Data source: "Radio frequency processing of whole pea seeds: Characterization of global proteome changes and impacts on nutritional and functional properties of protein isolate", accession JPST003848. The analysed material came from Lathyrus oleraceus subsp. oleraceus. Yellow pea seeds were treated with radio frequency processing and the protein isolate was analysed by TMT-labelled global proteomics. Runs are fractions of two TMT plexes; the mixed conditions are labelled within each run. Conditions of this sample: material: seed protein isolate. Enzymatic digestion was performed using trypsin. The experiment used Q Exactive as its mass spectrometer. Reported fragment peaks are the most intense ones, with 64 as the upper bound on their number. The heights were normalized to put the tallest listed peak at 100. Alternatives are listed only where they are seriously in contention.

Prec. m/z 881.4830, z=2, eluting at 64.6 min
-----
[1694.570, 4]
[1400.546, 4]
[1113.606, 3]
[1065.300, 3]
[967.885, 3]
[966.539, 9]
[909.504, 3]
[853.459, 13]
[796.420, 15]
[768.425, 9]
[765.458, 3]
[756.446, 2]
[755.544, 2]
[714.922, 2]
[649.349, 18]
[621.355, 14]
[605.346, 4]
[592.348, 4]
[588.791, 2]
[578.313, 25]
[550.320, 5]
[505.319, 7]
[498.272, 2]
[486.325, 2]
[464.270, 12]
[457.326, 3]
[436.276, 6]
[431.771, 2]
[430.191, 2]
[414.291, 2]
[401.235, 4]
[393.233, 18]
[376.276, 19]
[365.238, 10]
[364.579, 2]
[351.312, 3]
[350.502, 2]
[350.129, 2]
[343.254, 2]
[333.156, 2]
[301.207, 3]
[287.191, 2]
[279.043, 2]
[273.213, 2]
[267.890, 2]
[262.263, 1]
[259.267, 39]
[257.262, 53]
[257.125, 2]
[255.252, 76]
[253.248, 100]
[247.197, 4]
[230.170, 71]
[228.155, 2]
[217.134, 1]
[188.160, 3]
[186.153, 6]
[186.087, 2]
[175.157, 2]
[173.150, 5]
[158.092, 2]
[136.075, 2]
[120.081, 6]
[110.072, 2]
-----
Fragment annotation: 376.276 = y(1), 505.319 = y(2), 592.348 = y(3), 853.459 = y(6), 393.233 = b(1), 464.270 = b(2), 578.313 = b(3), 649.349 = b(4), 796.420 = b(5), 909.504 = b(6), 365.238 = a(1), 436.276 = a(2), 550.320 = a(3), 621.355 = a(4), 768.425 = a(5), 257.125 = internal-ANA, 333.156 = internal-NAF, 120.081 = Imm-F, 136.075 = Imm-Y, 230.170 = cleaved tag
First choice: [+229.1629]-YANAFLGFGSEK[+229.1629]
Match probability: 99%
Modifications: a TMT 6/10/11-plex tag on the N-terminus and a TMT 6/10/11-plex tag on K12 | Theoretical neutral mass: 1760.9503 Da | Share of listed intensity explained: 41% | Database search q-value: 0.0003 | Protein match: Lactoylglutathione lyase (KIW84_014886, A0A9D5BP87) | Location: 58-69 | Organism: Pisum sativum | Measured neutral mass: 1760.951 Da